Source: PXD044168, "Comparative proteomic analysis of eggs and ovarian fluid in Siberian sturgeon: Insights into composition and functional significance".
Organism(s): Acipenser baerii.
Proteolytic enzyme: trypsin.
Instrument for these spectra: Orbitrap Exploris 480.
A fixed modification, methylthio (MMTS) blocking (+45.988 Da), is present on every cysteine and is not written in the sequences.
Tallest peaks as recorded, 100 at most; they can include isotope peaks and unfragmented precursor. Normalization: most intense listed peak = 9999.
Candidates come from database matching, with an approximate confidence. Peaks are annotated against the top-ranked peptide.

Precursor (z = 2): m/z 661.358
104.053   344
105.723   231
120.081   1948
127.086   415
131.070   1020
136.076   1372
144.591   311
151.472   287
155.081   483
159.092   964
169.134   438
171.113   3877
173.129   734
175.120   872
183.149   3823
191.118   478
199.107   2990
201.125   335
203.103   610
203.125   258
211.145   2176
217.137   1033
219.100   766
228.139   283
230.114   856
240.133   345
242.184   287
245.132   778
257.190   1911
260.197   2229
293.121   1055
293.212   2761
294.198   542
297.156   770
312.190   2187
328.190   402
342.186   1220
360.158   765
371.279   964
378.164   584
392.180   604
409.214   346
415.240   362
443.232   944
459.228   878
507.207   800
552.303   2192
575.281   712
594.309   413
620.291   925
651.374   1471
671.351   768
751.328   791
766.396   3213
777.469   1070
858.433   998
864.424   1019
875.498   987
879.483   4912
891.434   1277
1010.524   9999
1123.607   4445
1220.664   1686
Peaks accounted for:
* 104.053 = immonium M
* 136.076 = immonium Y
* 171.113 = a2
* 183.149 = int PI-CO
* 199.107 = b2
* 211.145 = int PI
* 217.137 = int IM-CO
* 242.184 = y2-H2O
* 245.132 = int IM
* 260.197 = y2
* 312.190 = b3
* 342.186 = int PIM
* 360.158 = int MLD
* 378.164 = int DVY
* 392.180 = int VYE
* 415.240 = a4
* 443.232 = b4
* 459.228 = int MLDV
* 507.207 = int DVYE
* 552.303 = y4
* 651.374 = y5
* 671.351 = b6
* 766.396 = y6
* 879.483 = y7
* 1010.524 = y8
* 1123.607 = y9
* 1220.664 = y10
Potential peptides:
- TPIMLDVYELK	confident
Elemental formula: C61H100N12O18S
Monoisotopic mass: 1320.6999 Da
Neutral mass: 1320.701 Da
Order not fixed by the main ion series: Y8-E9, L10-K11